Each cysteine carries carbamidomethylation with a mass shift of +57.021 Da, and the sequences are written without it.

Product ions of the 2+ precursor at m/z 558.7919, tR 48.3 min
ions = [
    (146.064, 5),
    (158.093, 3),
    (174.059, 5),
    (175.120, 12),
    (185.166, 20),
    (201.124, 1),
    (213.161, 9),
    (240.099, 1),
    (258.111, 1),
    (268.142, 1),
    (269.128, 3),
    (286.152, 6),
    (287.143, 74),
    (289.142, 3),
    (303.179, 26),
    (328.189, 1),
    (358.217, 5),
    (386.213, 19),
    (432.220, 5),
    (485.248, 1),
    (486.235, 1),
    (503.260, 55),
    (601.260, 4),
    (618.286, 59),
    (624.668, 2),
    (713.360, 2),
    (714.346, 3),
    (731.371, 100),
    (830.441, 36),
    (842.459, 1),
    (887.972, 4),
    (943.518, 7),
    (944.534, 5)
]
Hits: {"[Acetyl]-MLVLDAEQR": 0.99}
Precursor mass error: +4.3 ppm; From protein: Mitogen-activated protein kinase 12 (MAPK12, P53778); Neutral mass: 1115.569 Da
Assignments: 175.120: y_1, 303.179: y_2, 432.220: y_3, 503.260: y_4, 618.286: y_5, 731.371: y_6, 830.441: y_7, 943.518: y_8, 174.059: b_1, 287.143: b_2, 386.213: b_3, 158.093: y_1-NH3, 286.152: y_2-NH3, 485.248: y_4-H2O, 486.235: y_4-NH3, 601.260: y_5-NH3, 713.360: y_6-H2O, 714.346: y_6-NH3, 146.064: a_1, 358.217: a_3, 185.166: internal-LV-CO, 213.161: internal-LV, 240.099: internal-EQ-H2O, 258.111: internal-EQ, 328.189: internal-VLD

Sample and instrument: Taxonomy: Homo sapiens. Peptides were produced with trypsin as the protease. The spectra were recorded with HCD fragmentation.